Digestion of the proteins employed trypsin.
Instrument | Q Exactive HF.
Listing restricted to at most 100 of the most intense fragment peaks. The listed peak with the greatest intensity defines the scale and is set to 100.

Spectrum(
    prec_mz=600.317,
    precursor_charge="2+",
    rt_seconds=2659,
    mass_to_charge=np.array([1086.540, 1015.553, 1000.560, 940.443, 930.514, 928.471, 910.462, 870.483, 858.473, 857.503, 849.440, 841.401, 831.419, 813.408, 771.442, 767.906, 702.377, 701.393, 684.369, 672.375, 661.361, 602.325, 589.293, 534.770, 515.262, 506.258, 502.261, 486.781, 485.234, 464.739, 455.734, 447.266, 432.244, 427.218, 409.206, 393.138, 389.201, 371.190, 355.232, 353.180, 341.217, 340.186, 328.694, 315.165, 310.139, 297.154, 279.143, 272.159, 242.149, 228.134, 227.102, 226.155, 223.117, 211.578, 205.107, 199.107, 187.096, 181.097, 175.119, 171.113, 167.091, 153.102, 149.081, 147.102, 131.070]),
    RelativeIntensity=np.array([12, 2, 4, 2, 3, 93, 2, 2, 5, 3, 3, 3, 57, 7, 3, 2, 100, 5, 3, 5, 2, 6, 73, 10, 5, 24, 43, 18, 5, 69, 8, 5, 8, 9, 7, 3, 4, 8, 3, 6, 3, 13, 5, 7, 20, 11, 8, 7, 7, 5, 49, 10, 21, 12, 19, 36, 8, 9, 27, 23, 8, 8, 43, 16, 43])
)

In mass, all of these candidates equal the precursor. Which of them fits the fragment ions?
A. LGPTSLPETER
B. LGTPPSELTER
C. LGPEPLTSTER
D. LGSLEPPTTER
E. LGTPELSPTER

E, sequence LGTPELSPTER. The counts of b and y ions that match are 5 for A, 8 for B, 4 for C, 5 for D and 11 for E.

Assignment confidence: almost certain
Assignments: 153.102 b2-H2O; 171.113 b2; 175.119 y1; 181.097 internal TP-H2O; 199.107 internal TP; 227.102 internal PE; 272.159 b3; 340.186 internal PEL; 427.218 internal PELS; 455.734 y8-H2O++; 464.739 y8++; 485.234 y4-NH3; 502.261 y4; 506.258 y9-H2O++; 515.262 y9++; 534.770 y10-H2O++; 589.293 y5; 684.369 y6-H2O; 702.377 y6; 813.408 y7-H2O; 831.419 y7; 910.462 y8-H2O; 928.471 y8; 1086.540 y10